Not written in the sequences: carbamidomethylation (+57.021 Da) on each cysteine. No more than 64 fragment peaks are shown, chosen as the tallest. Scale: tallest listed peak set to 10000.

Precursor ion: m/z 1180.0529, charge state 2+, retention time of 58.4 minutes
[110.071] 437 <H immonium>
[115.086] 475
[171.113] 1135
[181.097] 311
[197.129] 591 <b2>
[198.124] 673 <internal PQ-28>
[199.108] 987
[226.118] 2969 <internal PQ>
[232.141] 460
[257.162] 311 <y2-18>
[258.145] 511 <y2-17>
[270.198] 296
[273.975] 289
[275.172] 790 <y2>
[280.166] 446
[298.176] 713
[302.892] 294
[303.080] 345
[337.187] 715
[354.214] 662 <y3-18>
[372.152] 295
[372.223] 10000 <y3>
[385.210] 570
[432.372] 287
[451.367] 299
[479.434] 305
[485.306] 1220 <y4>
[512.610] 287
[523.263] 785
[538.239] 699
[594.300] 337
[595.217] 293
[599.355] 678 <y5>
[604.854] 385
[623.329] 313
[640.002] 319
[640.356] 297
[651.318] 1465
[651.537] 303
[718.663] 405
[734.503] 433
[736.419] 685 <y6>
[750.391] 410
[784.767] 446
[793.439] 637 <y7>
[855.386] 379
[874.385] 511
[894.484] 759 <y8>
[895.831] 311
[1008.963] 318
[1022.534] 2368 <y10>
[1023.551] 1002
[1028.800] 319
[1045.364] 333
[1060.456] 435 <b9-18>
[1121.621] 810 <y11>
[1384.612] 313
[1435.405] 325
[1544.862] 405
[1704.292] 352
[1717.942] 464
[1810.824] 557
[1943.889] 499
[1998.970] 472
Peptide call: PVSCFNIQ[Deamidated]MCVGATGHNIPQK
Confidence: medium, 70%
Other candidates: PVSCFN[Deamidated]IQMCVGATGHNIPQK (very low, 25%)
The doubt is over which residue is modified.
Protein: Integrin alpha-IIb (ITGA2B, P08514)
Location: 512-532
Organism: Homo sapiens

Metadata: This sample is of Homo sapiens origin. MS/MS fragmentation: HCD.